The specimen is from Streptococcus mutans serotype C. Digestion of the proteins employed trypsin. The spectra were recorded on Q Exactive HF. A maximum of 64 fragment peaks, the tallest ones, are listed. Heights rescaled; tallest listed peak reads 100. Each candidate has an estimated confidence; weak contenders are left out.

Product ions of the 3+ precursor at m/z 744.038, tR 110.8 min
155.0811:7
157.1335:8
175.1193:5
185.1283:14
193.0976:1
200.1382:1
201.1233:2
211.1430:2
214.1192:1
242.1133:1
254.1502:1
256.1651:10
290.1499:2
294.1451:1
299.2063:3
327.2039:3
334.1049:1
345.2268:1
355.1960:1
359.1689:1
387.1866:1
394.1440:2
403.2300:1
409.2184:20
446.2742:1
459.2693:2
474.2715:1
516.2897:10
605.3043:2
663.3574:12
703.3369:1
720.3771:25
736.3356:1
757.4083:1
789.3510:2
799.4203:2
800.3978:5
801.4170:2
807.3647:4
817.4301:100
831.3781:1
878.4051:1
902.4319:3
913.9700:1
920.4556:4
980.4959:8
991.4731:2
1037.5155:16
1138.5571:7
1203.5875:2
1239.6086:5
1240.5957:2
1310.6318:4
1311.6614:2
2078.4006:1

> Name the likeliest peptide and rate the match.
LAAAFMDSLATTGYPGFGNGLR, firm

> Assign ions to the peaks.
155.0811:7 [internal PG]
157.1335:8 [a2+]
175.1193:5 [y1+]
185.1283:14 [b2+]
193.0976:1 [unknown]
200.1382:1 [unknown]
201.1233:2 [internal SL]
211.1430:2 [unknown]
214.1192:1 [internal AAA]
242.1133:1 [unknown]
254.1502:1 [unknown]
256.1651:10 [b3+]
290.1499:2 [internal AAF]
294.1451:1 [unknown]
299.2063:3 [a4+]
327.2039:3 [b4+]
334.1049:1 [internal MDS]
345.2268:1 [y3+]
355.1960:1 [unknown]
359.1689:1 [internal PGFG]
387.1866:1 [internal DSLA]
394.1440:2 [internal FMD]
403.2300:1 [unknown]
409.2184:20 [y8++]
446.2742:1 [a5+]
459.2693:2 [y4+]
474.2715:1 [b5+]
516.2897:10 [y5+]
605.3043:2 [b6+]
663.3574:12 [y6+]
703.3369:1 [unknown]
720.3771:25 [y7+]
736.3356:1 [unknown]
757.4083:1 [unknown]
789.3510:2 [b8-H2O+]
799.4203:2 [unknown]
800.3978:5 [y8-NH3+]
801.4170:2 [unknown]
807.3647:4 [b8+]
817.4301:100 [y8+]
831.3781:1 [unknown]
878.4051:1 [unknown]
902.4319:3 [b9-H2O+]
913.9700:1 [unknown]
920.4556:4 [b9+]
980.4959:8 [y9+]
991.4731:2 [unknown]
1037.5155:16 [y10+]
1138.5571:7 [y11+]
1203.5875:2 [unknown]
1239.6086:5 [y12+]
1240.5957:2 [unknown]
1310.6318:4 [y13+]
1311.6614:2 [unknown]
2078.4006:1 [unknown]

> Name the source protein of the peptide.
Alpha-1,4 glucan phosphorylase (IGS65_001035, A0AAX1K3M9), residues 120 to 141.